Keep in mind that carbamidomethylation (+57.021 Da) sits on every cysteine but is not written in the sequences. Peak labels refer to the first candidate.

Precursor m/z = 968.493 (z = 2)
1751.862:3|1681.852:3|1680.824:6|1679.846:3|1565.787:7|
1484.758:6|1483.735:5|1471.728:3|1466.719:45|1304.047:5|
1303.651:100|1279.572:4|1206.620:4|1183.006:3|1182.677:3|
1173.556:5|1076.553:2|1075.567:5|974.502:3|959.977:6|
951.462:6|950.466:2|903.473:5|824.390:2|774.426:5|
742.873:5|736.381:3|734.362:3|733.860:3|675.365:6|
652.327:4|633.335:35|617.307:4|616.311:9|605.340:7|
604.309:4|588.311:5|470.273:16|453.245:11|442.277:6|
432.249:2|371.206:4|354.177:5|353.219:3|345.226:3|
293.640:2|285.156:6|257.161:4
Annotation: 345.226 y_3 +LGR, 675.365 y_6 +AMQ, 774.426 y_7 +V, 903.473 y_8 +E, 974.502 y_9 +A, 1075.567 y_10 +T, 1206.620 y_11 +M, 1303.651 y_12 +P, 652.327 y_12++, 1466.719 y_13 +Y, 733.860 y_13++, 1565.787 y_14 +V, 1679.846 y_15 +N, 257.161 b_3 +GKA, 371.206 b_4 +N, 470.273 b_5 +V, 633.335 b_6 +Y, 354.177 b_4-NH3, 453.245 b_5-NH3, 616.311 b_6-NH3, 442.277 a_5, 605.340 a_6, 959.977 precursor-NH3++, 285.156 int(ANV), 734.362 y_13++ M+1
Sequences that fit:
* GKANVYPMTAEVAMQLGR (prob. 99%)
Modified residues: none; Chemical formula: C83H138N24O25S2; Theoretical neutral mass: 1934.9706 Da; Explained intensity: 78%; Bond coverage: 11 of 17; Protein match: Phosphoglucosamine mutase (glmM, Q1D498); Protein positions: 20-37; Species: Myxococcus xanthus; Precursor neutral mass: 1934.971 Da

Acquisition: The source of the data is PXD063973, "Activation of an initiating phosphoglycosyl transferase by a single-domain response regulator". Derived from Myxococcus xanthus DK 1622. Sample conditions: strain: DK1622 background; material: cells. The digesting enzyme was trypsin. Instrument: Orbitrap Exploris 480 (fragmentation by HCD).